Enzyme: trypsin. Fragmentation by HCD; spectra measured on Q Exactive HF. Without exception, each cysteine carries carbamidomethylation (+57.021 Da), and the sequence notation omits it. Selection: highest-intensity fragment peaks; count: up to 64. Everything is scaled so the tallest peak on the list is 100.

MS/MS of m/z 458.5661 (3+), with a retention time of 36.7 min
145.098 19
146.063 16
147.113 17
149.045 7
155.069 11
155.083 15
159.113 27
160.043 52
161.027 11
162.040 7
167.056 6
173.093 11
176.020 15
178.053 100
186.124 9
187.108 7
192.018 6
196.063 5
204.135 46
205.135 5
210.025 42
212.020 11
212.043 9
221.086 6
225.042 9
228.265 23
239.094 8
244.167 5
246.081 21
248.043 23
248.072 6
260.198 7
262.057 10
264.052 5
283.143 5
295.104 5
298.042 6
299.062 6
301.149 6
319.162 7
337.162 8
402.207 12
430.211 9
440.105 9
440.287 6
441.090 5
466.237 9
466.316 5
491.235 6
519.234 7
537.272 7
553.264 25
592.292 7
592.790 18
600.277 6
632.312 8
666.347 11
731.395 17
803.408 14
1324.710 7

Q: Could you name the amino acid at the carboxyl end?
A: Lysine, i.e. K.

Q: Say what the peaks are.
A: y1 +K at 147.113 | y2 +G at 204.135 | y3 +D at 319.162 | y4 +F at 466.237 | y5 +S at 553.264 | y6 +I at 666.347 | y7 +H at 803.408 | y7^2 at 402.207 | y10^2 +AAQ at 537.272 | b2 +AT at 173.093 | b3 +Q at 301.149 | y2-H2O at 186.124 | y2-NH3 at 187.108 | y11-H2O^2 at 592.292 | y11-NH3^2 at 592.790 | b2-H2O at 155.083 | b3-H2O at 283.143 | a2 at 145.098 | internal-AQH at 337.162

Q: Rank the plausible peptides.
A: ATQAAQHISFDGK
Confidence: near certain, 99%

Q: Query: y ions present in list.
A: y1, y2, y3, y4, y5, y6, y7 and y10.

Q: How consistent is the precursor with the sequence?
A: With a calculated m/z of 458.5651, the error comes to +2.1 ppm.

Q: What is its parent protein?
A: Trifunctional purine biosynthetic protein adenosine-3 (LOC112458747, A0A6J1Q7S3, Temnothorax curvispinosus), residues 406 to 418 (shared; other genes: 1).

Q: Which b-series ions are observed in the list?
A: b2 and b3.